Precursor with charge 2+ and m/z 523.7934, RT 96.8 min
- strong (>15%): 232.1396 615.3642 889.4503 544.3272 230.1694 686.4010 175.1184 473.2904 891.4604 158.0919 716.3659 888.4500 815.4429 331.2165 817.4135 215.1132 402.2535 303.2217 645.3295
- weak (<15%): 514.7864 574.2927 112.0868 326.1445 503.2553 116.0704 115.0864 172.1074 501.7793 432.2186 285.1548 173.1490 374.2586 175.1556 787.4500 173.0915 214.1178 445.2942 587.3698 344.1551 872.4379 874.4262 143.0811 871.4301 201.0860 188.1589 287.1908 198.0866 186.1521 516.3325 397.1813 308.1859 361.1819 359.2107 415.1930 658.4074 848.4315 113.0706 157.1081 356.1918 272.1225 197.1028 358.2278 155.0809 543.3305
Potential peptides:
  (tmt)-TAAAAAEGR (prob. 0.99)
Formula: C40[13C]4H76N13[15N]O15 | Precursor mass error: +0.3 ppm | Cleavages seen: 8 of 8 | Precursor neutral mass: 1045.572 Da | Order not shown by the fragments: none
Marked peaks: 175.12 (y1+), 232.14 (y2+), 361.18 (y3+), 432.22 (y4+), 503.26 (y5+), 574.29 (y6+), 645.33 (y7+), 716.37 (y8+), 331.22 (b1+), 402.25 (b2+), 473.29 (b3+), 544.33 (b4+), 615.36 (b5+), 686.40 (b6+), 815.44 (b7+), 157.11 (y1-H2O+), 158.09 (y1-NH3+), 215.11 (y2-NH3+), 344.16 (y3-NH3+), 415.19 (y4-NH3+), 303.22 (a1+), 374.26 (a2+), 445.29 (a3+), 516.33 (a4+), 587.37 (a5+), 658.41 (a6+), 787.45 (a7+), 514.79 (prec-H2O++), 115.09 (internal AA-CO), 143.08 (internal AA), 173.09 (internal AE-CO), 201.09 (internal AE), 214.12 (internal AAA), 272.12 (internal AAE), 285.15 (internal AAAA), 112.09 (imm(R-NH3)), 230.17 (intact tag)

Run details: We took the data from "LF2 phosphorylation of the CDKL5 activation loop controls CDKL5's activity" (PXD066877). Material from Chlamydomonas reinhardtii was analysed. Conditions of this sample: method: TMT 6-plex, Q Exactive Plus. Digested with trypsin. MS2 fragmentation method: HCD.